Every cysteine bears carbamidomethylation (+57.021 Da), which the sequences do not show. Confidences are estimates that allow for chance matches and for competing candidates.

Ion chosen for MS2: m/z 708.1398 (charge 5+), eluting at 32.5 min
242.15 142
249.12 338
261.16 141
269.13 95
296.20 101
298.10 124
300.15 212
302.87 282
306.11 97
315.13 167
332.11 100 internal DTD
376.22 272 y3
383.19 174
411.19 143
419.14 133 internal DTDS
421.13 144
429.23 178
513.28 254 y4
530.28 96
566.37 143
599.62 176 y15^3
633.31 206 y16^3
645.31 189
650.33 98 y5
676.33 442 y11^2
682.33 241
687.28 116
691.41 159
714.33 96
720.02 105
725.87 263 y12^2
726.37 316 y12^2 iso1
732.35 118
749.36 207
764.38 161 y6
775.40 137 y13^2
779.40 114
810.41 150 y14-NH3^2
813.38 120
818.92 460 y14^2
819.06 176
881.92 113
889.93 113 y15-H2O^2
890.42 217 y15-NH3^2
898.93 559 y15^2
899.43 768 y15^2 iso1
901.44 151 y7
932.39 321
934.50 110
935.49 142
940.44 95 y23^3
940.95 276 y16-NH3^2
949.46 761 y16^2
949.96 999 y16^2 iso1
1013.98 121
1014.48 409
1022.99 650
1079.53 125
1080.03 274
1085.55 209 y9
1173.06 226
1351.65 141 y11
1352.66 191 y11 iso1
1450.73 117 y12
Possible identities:
1) LSVDTDSWMRGDIYTCSVVHEALHNHHTQK, 90%
Modifications: only the fixed ones | Formula: C151H230N46O49S2 | Precursor error: +7.5 ppm | Cleavages seen: 13 of 29

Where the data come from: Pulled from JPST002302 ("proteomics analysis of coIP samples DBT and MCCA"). This sample is of Mus musculus origin. Enzymatic digestion was performed using trypsin. Instrument = Q Exactive; fragmentation = HCD.